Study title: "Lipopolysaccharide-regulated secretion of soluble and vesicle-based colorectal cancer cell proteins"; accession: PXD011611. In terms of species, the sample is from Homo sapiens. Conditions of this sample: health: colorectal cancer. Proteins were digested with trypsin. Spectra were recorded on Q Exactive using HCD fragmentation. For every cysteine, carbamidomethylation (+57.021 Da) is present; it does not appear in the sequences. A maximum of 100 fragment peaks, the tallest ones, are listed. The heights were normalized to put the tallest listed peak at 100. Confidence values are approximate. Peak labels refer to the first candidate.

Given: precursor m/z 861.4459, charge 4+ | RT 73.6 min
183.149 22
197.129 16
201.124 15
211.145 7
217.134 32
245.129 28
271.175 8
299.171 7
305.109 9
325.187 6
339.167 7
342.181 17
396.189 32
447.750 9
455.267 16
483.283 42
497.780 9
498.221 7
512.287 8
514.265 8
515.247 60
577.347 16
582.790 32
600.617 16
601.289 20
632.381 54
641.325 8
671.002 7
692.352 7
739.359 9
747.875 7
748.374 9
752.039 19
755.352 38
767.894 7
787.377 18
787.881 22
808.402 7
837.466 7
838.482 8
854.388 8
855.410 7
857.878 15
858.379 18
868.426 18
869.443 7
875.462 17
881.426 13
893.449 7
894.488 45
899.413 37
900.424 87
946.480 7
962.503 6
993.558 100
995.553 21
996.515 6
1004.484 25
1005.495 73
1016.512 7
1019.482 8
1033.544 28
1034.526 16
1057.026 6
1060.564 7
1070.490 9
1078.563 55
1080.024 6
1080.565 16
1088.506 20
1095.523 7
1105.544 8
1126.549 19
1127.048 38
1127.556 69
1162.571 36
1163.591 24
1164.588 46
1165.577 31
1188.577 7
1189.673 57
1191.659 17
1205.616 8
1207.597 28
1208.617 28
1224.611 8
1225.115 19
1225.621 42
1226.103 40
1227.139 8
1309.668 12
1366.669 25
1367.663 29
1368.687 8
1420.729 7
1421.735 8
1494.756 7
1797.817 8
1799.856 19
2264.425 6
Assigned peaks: 342.181 (internal-PFP), 447.750 (b9(2+)), 455.267 (internal-PFPI), 577.347 (b6), 600.617 (y16(3+)), 752.039 (y20(3+)), 787.377 (y14(2+)), 787.881 (y14(2+) 13C), 837.466 (b8), 869.443 (y24(3+)), 894.488 (b9), 900.424 (y16(2+)), 993.558 (b10), 1005.495 (y18(2+)), 1016.512 (y9), 1127.556 (y20(2+)), 1189.673 (b12), 1205.616 (b23-17(2+)), 1225.621 (y22(2+)), 1799.856 (y16)
Proposed sequence: AVVHGILM(ox)GVPVPFPIPEPDGCKSGINCPIQK
Certainty: good, 90%
Other contenders: none found
Modifications: oxidation on M8 | Formula: C154H248N40O43S3 | Error: -1.9 ppm | Matched intensity: 32% | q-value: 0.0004 | Protein's organism: Homo sapiens | Precursor neutral mass: 3441.754 Da